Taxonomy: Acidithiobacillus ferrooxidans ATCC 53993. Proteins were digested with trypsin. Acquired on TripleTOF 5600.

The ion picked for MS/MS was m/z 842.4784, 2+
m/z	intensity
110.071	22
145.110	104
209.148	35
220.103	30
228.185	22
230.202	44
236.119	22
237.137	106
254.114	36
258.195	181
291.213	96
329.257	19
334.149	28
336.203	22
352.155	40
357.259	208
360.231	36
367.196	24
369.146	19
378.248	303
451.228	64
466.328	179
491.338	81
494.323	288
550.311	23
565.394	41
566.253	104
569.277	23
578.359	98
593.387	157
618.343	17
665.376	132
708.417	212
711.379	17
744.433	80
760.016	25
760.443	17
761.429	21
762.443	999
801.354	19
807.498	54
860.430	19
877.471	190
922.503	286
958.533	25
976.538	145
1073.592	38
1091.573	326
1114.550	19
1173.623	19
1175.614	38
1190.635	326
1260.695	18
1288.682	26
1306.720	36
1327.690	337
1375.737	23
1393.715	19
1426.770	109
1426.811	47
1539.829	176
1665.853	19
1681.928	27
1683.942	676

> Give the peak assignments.
291.21: y1+ | 378.25: y2+ | 491.34: y3+ | 578.36: y4+ | 762.44: y6+ | 877.47: y7+ | 976.54: y8+ | 1091.57: y9+ | 1190.64: y10+ | 1327.69: y11+ | 1426.77: y12+ | 258.20: b1+ | 357.26: b2+ | 494.32: b3+ | 593.39: b4+ | 708.42: b5+ | 807.50: b6+ | 922.50: b7+ | 1306.72: b11+ | 360.23: y2-H2O+ | 744.43: y6-H2O+ | 958.53: y8-H2O+ | 1173.62: y10-NH3+ | 1175.61: b10-H2O+ | 1288.68: b11-H2O+ | 1375.74: b12-H2O+ | 230.20: a1+ | 466.33: a3+ | 565.39: a4+ | 1683.94: p+ | 336.20: internal-VHV | 451.23: internal-VHVD | 110.07: imm(H) | 145.11: whole tag

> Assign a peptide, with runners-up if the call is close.
(itraq4)-IVHVDVDPSSISK(itraq4) (0.99)